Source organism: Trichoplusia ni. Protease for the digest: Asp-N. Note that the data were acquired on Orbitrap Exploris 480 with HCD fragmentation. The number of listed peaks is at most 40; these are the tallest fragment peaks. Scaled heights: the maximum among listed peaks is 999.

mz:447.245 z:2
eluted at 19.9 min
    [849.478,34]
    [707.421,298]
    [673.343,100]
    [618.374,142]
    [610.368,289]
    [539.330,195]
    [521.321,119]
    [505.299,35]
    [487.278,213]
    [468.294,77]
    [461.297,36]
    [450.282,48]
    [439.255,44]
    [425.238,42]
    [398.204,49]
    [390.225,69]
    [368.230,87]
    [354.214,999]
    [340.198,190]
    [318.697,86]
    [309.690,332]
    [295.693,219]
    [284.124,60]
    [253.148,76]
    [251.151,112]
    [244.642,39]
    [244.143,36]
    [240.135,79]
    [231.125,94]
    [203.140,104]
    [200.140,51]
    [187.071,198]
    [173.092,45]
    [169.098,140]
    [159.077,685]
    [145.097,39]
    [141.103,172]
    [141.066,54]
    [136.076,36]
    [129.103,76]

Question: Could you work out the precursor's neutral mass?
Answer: 892.475 Da; that is (m/z − 1.00728) times 2.

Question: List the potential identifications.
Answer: DAPAAKHLA (confidence 0.99)

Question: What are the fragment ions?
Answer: 141.10 = internal AP-CO | 159.08 = a2 | 169.10 = internal AP | 187.07 = b2 | 200.14 = internal AK | 203.14 = y2 | 240.14 = internal APA | 251.15 = internal HL | 284.12 = b3 | 340.20 = y3 | 354.21 = y7 2+ | 368.23 = internal PAAK | 450.28 = y4-H2O | 468.29 = y4 | 539.33 = y5 | 610.37 = y6 | 618.37 = internal PAAKHL | 673.34 = b7-H2O | 707.42 = y7

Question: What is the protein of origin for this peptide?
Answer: Talin-1 isoform X1 (LOC113499982, A0A7E5W6Y1), residues 1032 to 1040.

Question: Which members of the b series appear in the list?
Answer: b2 and b3.